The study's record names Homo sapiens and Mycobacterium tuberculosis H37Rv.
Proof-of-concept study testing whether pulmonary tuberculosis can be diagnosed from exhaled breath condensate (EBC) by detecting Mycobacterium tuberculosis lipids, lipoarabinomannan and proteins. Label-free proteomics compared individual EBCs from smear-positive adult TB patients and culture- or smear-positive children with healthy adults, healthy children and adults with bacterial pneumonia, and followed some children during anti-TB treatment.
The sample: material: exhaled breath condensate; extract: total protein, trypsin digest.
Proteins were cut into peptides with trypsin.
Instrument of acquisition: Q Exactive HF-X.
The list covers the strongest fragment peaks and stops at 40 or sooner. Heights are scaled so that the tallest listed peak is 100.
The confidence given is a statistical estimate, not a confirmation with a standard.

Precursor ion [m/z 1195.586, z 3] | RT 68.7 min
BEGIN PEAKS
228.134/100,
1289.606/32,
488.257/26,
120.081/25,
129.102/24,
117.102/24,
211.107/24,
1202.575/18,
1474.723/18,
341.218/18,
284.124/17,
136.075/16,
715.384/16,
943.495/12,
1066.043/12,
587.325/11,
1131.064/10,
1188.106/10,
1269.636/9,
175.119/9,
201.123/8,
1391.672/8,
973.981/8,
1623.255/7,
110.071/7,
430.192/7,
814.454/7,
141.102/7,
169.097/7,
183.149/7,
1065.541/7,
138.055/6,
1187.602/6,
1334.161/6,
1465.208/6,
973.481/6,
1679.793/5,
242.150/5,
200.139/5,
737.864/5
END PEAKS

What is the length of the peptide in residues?
A total of 31 residues.

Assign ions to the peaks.
120.08: imm(F), 136.08: imm(Y), 175.12: y1, 200.14: a2, 201.12: int LS, 211.11: b2-NH3, 228.13: b2, 242.15: int QL, 341.22: b3, 430.19: int LSND, 488.26: y4, 587.33: y5, 715.38: y6, 737.86: y13²⁺, 814.45: y7, 943.50: y8, 973.48: y17²⁺, 973.98: y17²⁺ iso1, 1065.54: y19²⁺, 1066.04: y19²⁺ iso1, 1131.06: y20²⁺, 1187.60: y21²⁺, 1188.11: y21²⁺ iso1, 1202.58: y11, 1289.61: y12, 1474.72: y13

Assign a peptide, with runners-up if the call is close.
VQLSNDFDEYIMAIEQTIK[+57.0215]SGSDEVQVGQQR
Probability correct: 90%

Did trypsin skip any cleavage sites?
Missed sites: 0.

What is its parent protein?
Complement C3 (C3, P01024, Homo sapiens), residues 1552 to 1582.

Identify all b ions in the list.
b2 and b3.